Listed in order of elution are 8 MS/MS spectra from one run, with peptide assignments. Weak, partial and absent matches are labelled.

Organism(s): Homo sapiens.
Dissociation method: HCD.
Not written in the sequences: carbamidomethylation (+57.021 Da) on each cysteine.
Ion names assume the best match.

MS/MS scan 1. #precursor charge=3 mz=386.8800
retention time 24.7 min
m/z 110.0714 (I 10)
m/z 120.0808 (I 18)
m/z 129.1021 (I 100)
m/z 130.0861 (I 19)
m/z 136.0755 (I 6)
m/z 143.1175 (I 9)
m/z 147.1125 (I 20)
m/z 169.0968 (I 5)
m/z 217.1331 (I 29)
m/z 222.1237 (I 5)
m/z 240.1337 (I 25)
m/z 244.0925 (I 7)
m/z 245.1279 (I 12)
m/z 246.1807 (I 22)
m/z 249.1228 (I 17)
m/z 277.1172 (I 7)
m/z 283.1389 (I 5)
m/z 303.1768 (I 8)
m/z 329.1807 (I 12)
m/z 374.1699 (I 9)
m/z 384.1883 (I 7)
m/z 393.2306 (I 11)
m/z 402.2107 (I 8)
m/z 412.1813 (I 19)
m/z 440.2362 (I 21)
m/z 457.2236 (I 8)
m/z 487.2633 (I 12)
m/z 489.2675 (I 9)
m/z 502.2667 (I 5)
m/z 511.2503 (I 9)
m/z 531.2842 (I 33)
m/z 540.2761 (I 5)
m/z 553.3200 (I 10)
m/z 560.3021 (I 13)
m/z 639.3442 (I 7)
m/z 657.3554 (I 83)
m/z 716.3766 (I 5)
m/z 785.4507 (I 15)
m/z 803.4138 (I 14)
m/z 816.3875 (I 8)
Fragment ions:
y1	147.1125
y2	246.1807
y4	489.2675
y5	560.3021
y6	657.3554
y6²⁺	329.1807
y7	785.4507
y7²⁺	393.2306
y9²⁺	531.2842
b2	245.1279
b3	374.1699
b4	502.2667
b8²⁺	457.2236
y1-H2O	129.1021
y1-NH3	130.0861
b7-NH3²⁺	384.1883
a2	217.1331
PA internal	169.0968
NQ[Deamidated] internal	244.0925
FE-CO internal	249.1228
FE internal	277.1172
PAN internal	283.1389
PANQ[Deamidated] internal	412.1813
PANQ[Deamidated]V internal	511.2503
imm(F)	120.0808
Sequence: PFEKPANQ[Deamidated]VK (confidence 55%); else PFEKPAN[Deamidated]QVK (confidence 35%)

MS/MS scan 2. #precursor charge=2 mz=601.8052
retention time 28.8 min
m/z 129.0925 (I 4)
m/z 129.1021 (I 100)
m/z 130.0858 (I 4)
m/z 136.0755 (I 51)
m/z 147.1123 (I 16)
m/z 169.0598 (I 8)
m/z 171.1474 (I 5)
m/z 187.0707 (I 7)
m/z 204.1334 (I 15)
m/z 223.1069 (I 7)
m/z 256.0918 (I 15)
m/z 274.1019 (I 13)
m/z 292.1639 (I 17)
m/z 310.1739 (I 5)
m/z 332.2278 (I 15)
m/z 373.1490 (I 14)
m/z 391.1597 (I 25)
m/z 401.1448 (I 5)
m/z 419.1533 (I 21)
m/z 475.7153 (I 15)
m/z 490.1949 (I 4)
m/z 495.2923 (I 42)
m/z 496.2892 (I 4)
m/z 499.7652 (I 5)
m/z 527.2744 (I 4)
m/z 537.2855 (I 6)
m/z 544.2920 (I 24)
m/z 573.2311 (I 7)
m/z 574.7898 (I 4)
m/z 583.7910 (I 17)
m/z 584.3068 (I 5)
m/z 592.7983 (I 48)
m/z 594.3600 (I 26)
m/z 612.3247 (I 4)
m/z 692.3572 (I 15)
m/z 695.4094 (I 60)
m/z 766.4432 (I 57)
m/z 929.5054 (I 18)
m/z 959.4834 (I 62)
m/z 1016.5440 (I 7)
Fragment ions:
y1	147.1123
y2	204.1334
y3	332.2278
y4	495.2923
y5	594.3600
y6	695.4094
y7	766.4432
y8	929.5054
y9	1016.5440
y10²⁺	537.2855
b2	187.0707
b3	274.1019
y1-H2O	129.1021
y1-NH3	130.0858
y9-H2O²⁺	499.7652
b2-H2O	169.0598
b3-H2O	256.0918
b4-H2O	419.1533
b5-H2O	490.1949
precursor-H2O²⁺	592.7983
YK internal	292.1639
imm(Y)	136.0755
Sequence: EGSYATVYKGK (confidence 99%)

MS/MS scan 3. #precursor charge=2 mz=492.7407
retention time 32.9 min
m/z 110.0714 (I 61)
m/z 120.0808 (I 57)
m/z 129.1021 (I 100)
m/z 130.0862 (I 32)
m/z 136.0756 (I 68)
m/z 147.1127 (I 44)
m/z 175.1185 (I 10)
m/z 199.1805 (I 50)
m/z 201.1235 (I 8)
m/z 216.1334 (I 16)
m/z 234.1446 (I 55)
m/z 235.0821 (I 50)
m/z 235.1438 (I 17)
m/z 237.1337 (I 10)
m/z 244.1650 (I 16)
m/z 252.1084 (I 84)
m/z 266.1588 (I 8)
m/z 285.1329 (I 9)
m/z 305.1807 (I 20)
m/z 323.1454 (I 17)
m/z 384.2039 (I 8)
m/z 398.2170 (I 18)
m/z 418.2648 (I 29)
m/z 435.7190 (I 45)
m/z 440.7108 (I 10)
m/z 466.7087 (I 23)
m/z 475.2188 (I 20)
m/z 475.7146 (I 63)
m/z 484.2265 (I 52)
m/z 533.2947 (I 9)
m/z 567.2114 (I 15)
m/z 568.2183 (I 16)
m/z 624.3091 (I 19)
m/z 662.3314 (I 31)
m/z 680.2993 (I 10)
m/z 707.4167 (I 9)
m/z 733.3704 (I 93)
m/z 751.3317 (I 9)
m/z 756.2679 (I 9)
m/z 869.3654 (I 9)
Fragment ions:
y1	147.1127
y2	234.1446
y3	305.1807
y4	418.2648
y5	533.2947
y6	662.3314
y7	733.3704
y8²⁺	435.7190
b2	252.1084
b3	323.1454
b5	567.2114
b6	680.2993
b7	751.3317
y1-H2O	129.1021
y1-NH3	130.0862
y2-H2O	216.1334
y4-NH3²⁺	201.1235
b2-NH3	235.0821
precursor-NH3²⁺	484.2265
imm(H)	110.0714
Sequence: NHAEDLASK (confidence 99%)

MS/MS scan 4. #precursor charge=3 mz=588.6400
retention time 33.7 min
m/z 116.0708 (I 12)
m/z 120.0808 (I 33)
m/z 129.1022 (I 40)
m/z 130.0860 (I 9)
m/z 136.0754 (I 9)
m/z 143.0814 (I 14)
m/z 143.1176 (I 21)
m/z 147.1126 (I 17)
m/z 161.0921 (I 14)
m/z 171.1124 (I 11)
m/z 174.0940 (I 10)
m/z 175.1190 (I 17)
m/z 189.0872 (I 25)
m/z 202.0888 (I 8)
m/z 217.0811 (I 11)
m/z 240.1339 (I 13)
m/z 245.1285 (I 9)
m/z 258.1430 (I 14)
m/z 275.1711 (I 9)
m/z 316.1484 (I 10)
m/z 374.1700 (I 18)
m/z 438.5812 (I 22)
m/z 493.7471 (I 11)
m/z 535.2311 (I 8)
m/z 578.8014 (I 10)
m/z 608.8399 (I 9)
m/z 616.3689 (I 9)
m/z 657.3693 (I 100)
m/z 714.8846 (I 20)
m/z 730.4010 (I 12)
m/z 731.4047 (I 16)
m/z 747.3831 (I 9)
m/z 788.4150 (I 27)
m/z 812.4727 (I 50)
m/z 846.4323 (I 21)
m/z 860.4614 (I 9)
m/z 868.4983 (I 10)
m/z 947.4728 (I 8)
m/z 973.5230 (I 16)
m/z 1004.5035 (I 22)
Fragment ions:
y1	175.1190
y7	812.4727
y10²⁺	608.8399
y11²⁺	657.3693
y12²⁺	714.8846
y13²⁺	788.4150
b2	189.0872
a2	161.0921
EK-H2O internal	240.1339
PF internal	245.1285
EK internal	258.1430
PFE internal	374.1700
imm(F)	120.0808
Sequence: STFDPFEKPANQVKR (confidence 90%)

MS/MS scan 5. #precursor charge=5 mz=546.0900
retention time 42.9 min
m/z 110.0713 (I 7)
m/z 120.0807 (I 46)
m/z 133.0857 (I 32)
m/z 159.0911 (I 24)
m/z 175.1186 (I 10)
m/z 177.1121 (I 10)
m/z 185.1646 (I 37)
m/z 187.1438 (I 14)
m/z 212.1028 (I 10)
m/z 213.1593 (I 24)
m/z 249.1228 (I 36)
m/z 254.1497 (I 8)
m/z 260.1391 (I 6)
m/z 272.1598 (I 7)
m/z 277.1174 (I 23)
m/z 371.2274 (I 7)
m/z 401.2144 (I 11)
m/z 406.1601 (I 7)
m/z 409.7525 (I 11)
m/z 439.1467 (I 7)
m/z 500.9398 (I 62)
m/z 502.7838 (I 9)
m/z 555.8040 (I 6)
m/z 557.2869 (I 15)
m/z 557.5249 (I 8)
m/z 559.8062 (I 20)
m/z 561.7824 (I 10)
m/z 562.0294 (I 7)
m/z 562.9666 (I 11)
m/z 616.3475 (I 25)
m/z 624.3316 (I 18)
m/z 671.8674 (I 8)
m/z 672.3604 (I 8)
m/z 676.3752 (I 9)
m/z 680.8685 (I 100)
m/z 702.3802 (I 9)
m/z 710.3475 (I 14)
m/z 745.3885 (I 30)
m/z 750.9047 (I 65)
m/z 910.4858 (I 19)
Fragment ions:
y1	175.1186
y3	401.2144
y5	676.3752
y7	910.4858
y9²⁺	555.8040
y10²⁺	624.3316
y12²⁺	702.3802
y13²⁺	750.9047
y13³⁺	500.9398
y14³⁺	562.9666
b2	213.1593
a2	185.1646
PN internal	212.1028
PGV internal	254.1497
LGT internal	272.1598
VLGT internal	371.2274
imm(H)	110.0713
imm(F)	120.0807
imm(W)	159.0911
Sequence: LVLGTPNEDTWPGVHSLPHFKPER (confidence 90%)

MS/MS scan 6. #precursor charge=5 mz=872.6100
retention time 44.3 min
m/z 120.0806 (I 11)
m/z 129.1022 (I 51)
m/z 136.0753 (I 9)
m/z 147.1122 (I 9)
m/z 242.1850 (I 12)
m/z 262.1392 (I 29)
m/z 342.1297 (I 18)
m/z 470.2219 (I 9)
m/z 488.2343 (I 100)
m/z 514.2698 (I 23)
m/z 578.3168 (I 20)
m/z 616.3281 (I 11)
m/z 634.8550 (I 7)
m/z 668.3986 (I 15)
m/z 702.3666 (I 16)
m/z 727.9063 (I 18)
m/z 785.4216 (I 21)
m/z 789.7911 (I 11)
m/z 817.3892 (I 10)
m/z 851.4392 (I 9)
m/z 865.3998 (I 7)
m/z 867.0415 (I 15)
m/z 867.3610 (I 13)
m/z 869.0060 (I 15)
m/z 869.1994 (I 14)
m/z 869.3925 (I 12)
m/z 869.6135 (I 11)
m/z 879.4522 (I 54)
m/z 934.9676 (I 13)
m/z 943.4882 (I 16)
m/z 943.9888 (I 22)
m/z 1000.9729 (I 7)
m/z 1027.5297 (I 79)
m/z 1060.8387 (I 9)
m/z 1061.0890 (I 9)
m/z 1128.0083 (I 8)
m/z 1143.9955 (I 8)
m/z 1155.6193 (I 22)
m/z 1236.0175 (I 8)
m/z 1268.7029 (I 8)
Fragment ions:
y1	147.1122
y2	262.1392
y4	488.2343
y6	702.3666
y7	817.3892
y9	1027.5297
y9²⁺	514.2698
y10	1155.6193
y10²⁺	578.3168
y11	1268.7029
y11²⁺	634.8550
y13²⁺	727.9063
y14²⁺	785.4216
y16²⁺	879.4522
y17²⁺	943.4882
y1-H2O	129.1022
y4-H2O	470.2219
y17-NH3²⁺	934.9676
precursor-H2O⁵⁺	869.0060
precursor-NH3⁵⁺	869.1994
IK internal	242.1850
PED internal	342.1297
imm(F)	120.0806
precursor-NH3⁵⁺ iso1	869.3925
y17²⁺ iso1	943.9888
Sequence: [Carbamyl]-KKDDTTFDEICVTKMSTRNCQGMDSVIKPLDTIPEDK (confidence 90%)

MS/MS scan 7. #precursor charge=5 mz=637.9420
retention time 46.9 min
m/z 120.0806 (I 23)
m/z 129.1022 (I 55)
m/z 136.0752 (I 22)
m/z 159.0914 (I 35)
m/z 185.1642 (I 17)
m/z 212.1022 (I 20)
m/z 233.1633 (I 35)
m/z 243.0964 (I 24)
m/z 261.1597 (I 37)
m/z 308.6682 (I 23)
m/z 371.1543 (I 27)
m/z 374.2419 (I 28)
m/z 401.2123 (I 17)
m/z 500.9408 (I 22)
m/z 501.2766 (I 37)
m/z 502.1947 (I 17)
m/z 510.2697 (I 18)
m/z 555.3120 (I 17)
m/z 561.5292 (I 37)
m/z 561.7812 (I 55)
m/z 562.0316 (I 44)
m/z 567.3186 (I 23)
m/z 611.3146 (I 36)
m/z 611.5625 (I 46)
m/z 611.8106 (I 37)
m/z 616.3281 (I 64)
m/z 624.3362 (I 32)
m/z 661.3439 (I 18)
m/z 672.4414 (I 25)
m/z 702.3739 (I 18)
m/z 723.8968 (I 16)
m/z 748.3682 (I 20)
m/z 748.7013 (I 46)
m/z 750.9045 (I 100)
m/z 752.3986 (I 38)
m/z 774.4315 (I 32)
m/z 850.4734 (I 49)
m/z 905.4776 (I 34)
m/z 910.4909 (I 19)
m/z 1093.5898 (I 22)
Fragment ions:
y3	401.2123
y7	910.4909
y10²⁺	624.3362
y12²⁺	702.3739
y13²⁺	750.9045
y13³⁺	500.9408
y19³⁺	748.3682
y9-NH3	1093.5898
IFL internal	374.2419
imm(F)	120.0806
imm(W)	159.0914
y13³⁺ iso1	501.2766
y19³⁺ iso1	748.7013
Sequence: [Carbamyl]-RIFLVLGTPNEDTWPGVHSLPHFKPER (confidence 60%); else anything else (confidence 40%)

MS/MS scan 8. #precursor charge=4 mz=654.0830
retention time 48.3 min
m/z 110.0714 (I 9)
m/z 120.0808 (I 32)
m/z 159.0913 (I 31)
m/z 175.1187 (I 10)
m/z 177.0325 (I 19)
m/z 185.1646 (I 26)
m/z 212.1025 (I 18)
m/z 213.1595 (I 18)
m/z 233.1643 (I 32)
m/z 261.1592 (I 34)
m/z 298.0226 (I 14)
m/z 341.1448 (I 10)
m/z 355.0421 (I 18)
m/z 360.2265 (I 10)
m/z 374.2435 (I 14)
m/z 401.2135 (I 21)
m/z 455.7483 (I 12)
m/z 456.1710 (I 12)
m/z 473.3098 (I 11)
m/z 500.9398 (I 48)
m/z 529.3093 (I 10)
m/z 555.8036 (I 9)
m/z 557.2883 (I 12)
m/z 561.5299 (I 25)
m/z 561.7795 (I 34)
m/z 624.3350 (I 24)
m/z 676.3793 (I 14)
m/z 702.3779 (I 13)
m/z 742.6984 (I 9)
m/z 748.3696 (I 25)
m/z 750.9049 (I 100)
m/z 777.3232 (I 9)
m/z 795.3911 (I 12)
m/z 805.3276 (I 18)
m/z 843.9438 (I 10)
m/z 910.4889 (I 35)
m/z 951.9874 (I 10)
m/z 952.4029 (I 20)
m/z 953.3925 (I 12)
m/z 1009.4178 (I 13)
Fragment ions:
y1	175.1187
y3	401.2135
y4	529.3093
y5	676.3793
y7	910.4889
y7²⁺	455.7483
y9²⁺	555.8036
y10²⁺	624.3350
y12²⁺	702.3779
y13²⁺	750.9049
y13³⁺	500.9398
y14²⁺	843.9438
y16²⁺	951.9874
y19³⁺	748.3696
b2	213.1595
a2	185.1646
PN internal	212.1025
PNE internal	341.1448
PNED internal	456.1710
imm(H)	110.0714
imm(F)	120.0808
imm(W)	159.0913
Sequence: VLGTPNEDTWPGVHSLPHFKPER (confidence 99%)